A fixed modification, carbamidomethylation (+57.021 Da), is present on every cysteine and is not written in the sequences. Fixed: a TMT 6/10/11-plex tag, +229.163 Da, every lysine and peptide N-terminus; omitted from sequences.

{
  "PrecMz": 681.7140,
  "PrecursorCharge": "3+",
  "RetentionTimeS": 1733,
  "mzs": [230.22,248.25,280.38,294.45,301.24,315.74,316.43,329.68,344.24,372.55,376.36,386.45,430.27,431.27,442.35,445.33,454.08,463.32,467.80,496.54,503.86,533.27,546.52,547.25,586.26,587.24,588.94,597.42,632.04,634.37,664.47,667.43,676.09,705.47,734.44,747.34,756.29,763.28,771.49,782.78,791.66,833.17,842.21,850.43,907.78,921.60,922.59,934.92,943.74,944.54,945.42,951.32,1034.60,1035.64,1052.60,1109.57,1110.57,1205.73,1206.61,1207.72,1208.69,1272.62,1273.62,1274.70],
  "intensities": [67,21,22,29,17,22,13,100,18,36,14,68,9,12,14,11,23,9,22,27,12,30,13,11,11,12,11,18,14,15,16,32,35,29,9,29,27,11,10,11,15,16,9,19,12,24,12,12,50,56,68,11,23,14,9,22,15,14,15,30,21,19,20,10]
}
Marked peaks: {"y4+": 533.27, "y5+": 634.37, "y6+": 763.28, "y7+": 850.43, "y8+": 951.32, "y9+": 1052.60, "y10+": 1109.57, "y11+": 1272.62, "b1+": 587.24, "b1++": 294.45, "b2++": 329.68, "b3+": 771.49, "b3++": 386.45, "b5++": 496.54, "b7++": 597.42, "b9++": 705.47, "b10++": 756.29, "b11++": 791.66, "b12++": 842.21, "b13++": 934.92, "y2-NH3+": 344.24, "b8-H2O++": 632.04, "parent-H2O+++": 676.09, "y10+ isotope": 1110.57}
Match: KALYGTTSETATWR
Certainty: very high
Molecular formula: C86[13C]8H149N21[15N]2O27
Explained intensity: 40%
Bond coverage: 13 of 13
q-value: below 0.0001
Protein match: Neprilysin (Mme, Q61391)
Residues: 396-409
Organism: Mus musculus
Precursor neutral mass: 2042.120 Da
Residues whose order the peaks leave open: none

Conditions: The sample material stems from Mus musculus. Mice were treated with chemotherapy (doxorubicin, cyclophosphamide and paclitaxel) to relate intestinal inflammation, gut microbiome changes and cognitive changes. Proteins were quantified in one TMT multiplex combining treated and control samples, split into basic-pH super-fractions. Enzyme: trypsin. Instrument used: Orbitrap Eclipse. Fragments were measured at unit resolution, so match them within 0.5 m/z.